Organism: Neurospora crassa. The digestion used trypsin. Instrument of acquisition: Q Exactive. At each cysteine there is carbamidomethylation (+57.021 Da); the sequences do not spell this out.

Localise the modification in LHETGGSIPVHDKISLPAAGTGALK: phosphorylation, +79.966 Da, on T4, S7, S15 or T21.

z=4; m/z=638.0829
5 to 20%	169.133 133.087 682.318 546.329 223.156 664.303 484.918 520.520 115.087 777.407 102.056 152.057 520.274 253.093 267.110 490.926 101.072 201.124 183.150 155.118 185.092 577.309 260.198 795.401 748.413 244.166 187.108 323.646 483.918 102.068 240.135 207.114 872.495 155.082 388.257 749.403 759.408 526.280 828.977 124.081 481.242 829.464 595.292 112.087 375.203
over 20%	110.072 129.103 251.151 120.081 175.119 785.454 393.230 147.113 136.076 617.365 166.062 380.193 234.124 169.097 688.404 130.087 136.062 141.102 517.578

Agreement with y(9)(2+) at 393.230, y(7) at 617.365 and y(9) at 785.454 is found for S15 but not for T21. Agreement with y(15)(3+) at 520.274, b(7) at 682.318 and b(8) at 795.401 is found for S15 but not for S7. The ions y(15)(3+) at 520.274, b(7) at 682.318 and b(8) at 795.401 fit S15 and not T4. The peptide is LHETGGSIPVHDKIS[+79.9663]LPAAGTGALK, with the modification on S15.

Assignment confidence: confident
Fragment matches: {"102.06": "imm(E)", "110.07": "imm(H)", "129.10": "y(1)-H2O", "130.09": "y(1)-NH3", "141.10": "int. PA-CO", "147.11": "y(1)", "169.10": "int. PA", "201.12": "int. SI", "223.16": "a(2)", "240.14": "int. PAA", "251.15": "b(2)", "253.09": "int. HD", "260.20": "y(2)", "267.11": "int. HE", "380.19": "b(3)", "388.26": "y(4)", "393.23": "y(9)(2+)", "481.24": "b(4)", "520.27": "y(15)(3+)", "546.33": "y(6)", "577.31": "int. PVHDK", "595.29": "b(6)", "617.37": "y(7)", "664.30": "b(7)-H2O", "682.32": "b(7)", "688.40": "y(8)", "777.41": "b(15)-H3PO4(2+)", "785.45": "y(9)", "795.40": "b(8)", "828.98": "y(17)-H3PO4(2+)"}